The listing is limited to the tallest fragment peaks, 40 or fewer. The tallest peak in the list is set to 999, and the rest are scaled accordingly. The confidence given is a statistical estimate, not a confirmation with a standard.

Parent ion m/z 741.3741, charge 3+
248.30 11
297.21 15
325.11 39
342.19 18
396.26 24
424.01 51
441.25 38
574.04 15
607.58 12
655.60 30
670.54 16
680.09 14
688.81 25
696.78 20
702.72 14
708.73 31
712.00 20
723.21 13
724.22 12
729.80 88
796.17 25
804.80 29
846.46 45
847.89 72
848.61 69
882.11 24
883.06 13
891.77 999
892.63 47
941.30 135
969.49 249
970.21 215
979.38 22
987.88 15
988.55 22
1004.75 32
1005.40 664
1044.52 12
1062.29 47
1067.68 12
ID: VNAGVSSQGLYHYPATITDTK [0.99]
Mods: none
Chemical formula: C98H152N26O33
Calculated mass: 2221.1015 Da
Mass error: -0.5 ppm
Share of listed intensity explained: 74%
Backbone bonds with an ion: 10 of 20
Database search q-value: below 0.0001
Precursor neutral mass: 2221.100 Da
Order not shown by the fragments: Q8-G9, Y11-Y13, P14-K21
Annotated peaks: 846.46 y8, 655.60 y11^2+, 712.00 y12^2+, 804.80 y14^2+, 847.89 y15^2+, 891.77 y16^2+, 941.30 y17^2+, 969.49 y18^2+, 1005.40 y19^2+, 1062.29 y20^2+, 441.25 b5, 688.81 b13^2+, 325.11 b4-NH3

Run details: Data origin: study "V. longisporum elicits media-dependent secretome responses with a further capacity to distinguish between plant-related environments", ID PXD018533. Organism of origin: Verticillium longisporum. Digestion of the proteins employed trypsin. Fragment spectra were generated by CID and measured on LTQ Orbitrap Velos. Fragment tolerance: 0.5 m/z.